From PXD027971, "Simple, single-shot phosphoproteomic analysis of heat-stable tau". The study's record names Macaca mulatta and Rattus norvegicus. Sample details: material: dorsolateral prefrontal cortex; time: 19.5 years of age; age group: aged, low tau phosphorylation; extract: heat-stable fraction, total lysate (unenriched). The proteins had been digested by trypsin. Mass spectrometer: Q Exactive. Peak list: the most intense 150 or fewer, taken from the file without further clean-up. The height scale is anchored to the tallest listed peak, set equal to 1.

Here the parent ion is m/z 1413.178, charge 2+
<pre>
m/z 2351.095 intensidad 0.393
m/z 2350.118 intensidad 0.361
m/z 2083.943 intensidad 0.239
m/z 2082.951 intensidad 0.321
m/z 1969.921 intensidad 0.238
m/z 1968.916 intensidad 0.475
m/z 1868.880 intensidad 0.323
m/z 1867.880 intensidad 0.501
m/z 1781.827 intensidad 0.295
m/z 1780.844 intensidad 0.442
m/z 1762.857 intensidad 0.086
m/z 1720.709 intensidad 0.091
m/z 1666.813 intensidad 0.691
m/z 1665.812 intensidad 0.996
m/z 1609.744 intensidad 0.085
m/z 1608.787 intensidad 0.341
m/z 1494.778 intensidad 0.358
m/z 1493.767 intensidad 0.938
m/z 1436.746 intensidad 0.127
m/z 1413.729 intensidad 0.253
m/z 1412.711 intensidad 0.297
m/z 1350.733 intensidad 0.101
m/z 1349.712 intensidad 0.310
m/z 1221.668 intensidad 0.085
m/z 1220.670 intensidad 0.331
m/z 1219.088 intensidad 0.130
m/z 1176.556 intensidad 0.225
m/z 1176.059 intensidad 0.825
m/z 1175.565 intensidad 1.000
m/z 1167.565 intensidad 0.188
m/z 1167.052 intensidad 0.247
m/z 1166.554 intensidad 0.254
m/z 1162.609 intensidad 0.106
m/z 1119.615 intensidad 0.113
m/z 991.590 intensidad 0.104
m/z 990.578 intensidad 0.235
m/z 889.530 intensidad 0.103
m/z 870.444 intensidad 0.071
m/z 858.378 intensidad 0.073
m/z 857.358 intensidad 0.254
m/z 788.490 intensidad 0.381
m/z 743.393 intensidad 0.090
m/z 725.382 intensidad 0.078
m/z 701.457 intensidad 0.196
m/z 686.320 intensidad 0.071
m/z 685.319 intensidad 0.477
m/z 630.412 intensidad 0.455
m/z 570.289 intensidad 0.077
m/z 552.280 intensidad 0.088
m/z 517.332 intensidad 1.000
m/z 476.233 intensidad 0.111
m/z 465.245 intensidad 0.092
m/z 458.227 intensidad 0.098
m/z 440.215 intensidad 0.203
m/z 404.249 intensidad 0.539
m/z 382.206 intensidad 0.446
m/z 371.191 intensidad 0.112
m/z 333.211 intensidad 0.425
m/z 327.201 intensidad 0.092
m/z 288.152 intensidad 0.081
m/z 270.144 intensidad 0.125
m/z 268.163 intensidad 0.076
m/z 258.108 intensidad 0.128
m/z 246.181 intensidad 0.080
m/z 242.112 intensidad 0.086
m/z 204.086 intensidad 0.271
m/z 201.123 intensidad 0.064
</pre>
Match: TSSLSPGLNTSN[Deamidated]GDGSETETTSAILASVK
Confidence: high
Other possibilities: -
Modified residues: deamidation on N12
Molecular formula: C115H193N31O51
Bonds covered: 22 of 28
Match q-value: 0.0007
Stretches of unproven order: T1-L4, P6-L8, V28-K29
Labelled peaks:
246.181	y2
333.211	y3
404.249	y4
517.332	y5
630.412	y6
701.457	y7
788.490	y8
889.530	y9
990.578	y10
1119.615	y11
1220.670	y12
1349.712	y13
1436.746	y14
1493.767	y15
1608.787	y16
1665.812	y17
1780.844	y18
1867.880	y19
1968.916	y20
2082.951	y21
2350.118	y24
1175.565	y24 2+
1219.088	y25 2+
476.233	b5
743.393	b8
1762.857	y18-H2O
1166.554	y24-H2O 2+
258.108	b3-H2O
371.191	b4-H2O
458.227	b5-H2O
725.382	b8-H2O
201.123	SL internal
242.112	SPG internal
268.163	PGL internal
382.206	PGLN internal
570.289	PGLNTS internal
1167.052	y24-H2O 2+ 13C
1176.059	y24 2+ 13C
1176.556	y24 2+ 13C2
1221.668	y12 13C
1494.778	y15 13C
1666.813	y17 13C
1868.880	y19 13C
1969.921	y20 13C
2083.943	y21 13C